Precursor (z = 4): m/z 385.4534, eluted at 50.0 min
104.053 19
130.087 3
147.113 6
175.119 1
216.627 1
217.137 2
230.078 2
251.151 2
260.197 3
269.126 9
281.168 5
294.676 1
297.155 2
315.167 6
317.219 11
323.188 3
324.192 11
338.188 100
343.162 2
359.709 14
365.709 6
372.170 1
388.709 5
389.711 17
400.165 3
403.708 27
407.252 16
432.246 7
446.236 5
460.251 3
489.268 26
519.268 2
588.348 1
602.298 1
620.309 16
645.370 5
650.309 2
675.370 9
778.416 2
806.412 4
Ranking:
1) RIHPGNMLMGN[Deamidated]GLK, probability 0.99
Chemical formula: C65H111N21O18S2 | Theoretical neutral mass: 1537.7857 Da | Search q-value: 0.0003 | Measured neutral mass: 1537.784 Da | Order not fixed by the main ion series: R1-H3, P4-G5
Peak assignments:
338.188	b6++
403.708	b7++
489.268	y5+
104.053	M immonium
620.309	y6+
407.252	b3+
317.219	y3+
675.370	b6+
269.126	int. PGN
432.246	y4+
147.113	y1+
281.168	b5++
806.412	b7+
260.197	y2+
130.087	y1-NH3+
460.251	b8++
400.165	int. PGNM
230.078	int. GN[Deamidated]G
251.151	int. IH
778.416	a7+
343.162	int. GN[Deamidated]GL
216.627	y4++

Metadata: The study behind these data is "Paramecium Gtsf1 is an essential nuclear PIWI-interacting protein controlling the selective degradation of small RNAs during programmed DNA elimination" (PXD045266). Sample organism: Paramecium triaurelia. Conditions of this sample: strain: 51; material: whole cells; time: about 1.5 h before onset of autogamy; extract: anti-FLAG immunoprecipitation. The proteins had been digested by trypsin. The data come from LTQ Orbitrap Elite.